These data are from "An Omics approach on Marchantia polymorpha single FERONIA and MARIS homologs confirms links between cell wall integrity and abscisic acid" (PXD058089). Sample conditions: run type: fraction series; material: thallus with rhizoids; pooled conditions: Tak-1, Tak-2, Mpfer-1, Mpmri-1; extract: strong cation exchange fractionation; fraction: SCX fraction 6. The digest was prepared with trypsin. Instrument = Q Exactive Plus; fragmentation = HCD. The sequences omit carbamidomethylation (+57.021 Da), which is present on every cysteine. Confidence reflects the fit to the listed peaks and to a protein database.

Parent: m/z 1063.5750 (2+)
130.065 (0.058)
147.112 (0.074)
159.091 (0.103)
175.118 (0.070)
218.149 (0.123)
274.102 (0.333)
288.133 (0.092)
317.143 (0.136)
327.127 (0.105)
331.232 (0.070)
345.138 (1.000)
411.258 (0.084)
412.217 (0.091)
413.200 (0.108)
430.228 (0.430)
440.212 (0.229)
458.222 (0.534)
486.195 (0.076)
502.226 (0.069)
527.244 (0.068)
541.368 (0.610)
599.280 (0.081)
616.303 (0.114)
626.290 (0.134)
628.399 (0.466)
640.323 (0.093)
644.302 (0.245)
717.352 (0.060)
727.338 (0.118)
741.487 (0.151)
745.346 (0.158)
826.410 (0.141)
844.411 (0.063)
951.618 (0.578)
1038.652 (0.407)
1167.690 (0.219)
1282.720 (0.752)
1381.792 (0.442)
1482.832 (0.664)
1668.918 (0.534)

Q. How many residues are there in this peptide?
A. 20 residues.

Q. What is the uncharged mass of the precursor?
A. Computed: 2125.135 Da. Method: (m/z − 1.00728) × 2.

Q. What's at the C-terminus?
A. Lysine, written K.

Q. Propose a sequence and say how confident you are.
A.
  TGDAIWTVDESPILSPLLAK (prob. 99%)

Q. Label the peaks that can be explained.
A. y1 147.11; immonium W 159.09; y2 218.15; b3 274.10; int WT 288.13; a4 317.14; b4-18 327.13; y3 331.23; b4 345.14; int SPIL 411.26; a5 430.23; b5-18 440.21; b5 458.22; int WTVD 502.23; y5 541.37; a6 616.30; b6-18 626.29; y6 628.40; b6 644.30; a7 717.35; b7-18 727.34; y7 741.49; b7 745.35; b8-18 826.41; b8 844.41; y9 951.62; y10 1038.65; y11 1167.69; y12 1282.72; y13 1381.79; y14 1482.83; y15 1668.92

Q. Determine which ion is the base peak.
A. Ion b4 is the peak at m/z 345.138: the first 4 residues (TGDA), charge 1+.

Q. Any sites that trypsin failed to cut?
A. Zero.